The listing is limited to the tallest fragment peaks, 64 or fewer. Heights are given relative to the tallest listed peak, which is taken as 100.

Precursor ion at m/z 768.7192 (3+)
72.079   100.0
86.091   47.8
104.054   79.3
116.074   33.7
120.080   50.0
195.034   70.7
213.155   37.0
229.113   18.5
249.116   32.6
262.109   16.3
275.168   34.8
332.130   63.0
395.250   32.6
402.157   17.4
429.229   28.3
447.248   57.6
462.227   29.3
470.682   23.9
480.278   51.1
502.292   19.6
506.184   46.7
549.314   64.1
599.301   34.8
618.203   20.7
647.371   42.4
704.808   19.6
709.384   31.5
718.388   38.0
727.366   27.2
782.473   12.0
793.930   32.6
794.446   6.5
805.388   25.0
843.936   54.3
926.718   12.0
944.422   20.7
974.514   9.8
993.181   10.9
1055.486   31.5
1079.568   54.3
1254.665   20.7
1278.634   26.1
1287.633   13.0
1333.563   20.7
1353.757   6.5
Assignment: DNFEIVEGLMTTVHAVTATQK (85%)
Modified residues: none
Explained intensity: 39%
Bond coverage: 8 of 20
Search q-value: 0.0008
Protein: Glyceraldehyde-3-phosphate dehydrogenase (410122, A0A088AHC8)
Position in protein: 163-183
Protein's organism: Apis mellifera
Observed mass: 2303.136 Da
Assigned peaks:
- 275.17: y2
- 447.25: y4
- 647.37: y6
- 718.39: y7
- 1287.63: y12
- 793.93: y15(2+)
- 506.18: b4
- 1079.57: b20(2+)
- 429.23: y4-H2O
- 1333.56: b12-NH3
- 72.08: immonium V
- 104.05: immonium M
- 120.08: immonium F

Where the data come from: The biological source of the sample is Apis mellifera. Semen from mature males pooled, sperm pelleted by repeated centrifugation in Hayes solution; trypsin digestion; MudPIT: strong cation exchange then C18 reverse-phase HPLC on Agilent QTOF; 2D PAGE spots on C18 with Agilent ion trap. Sample details: material: sperm; time: adult male, 2-3 weeks after emergence; method: MudPIT, strong cation exchange then C18, Agilent QTOF. Protease for the digest: trypsin.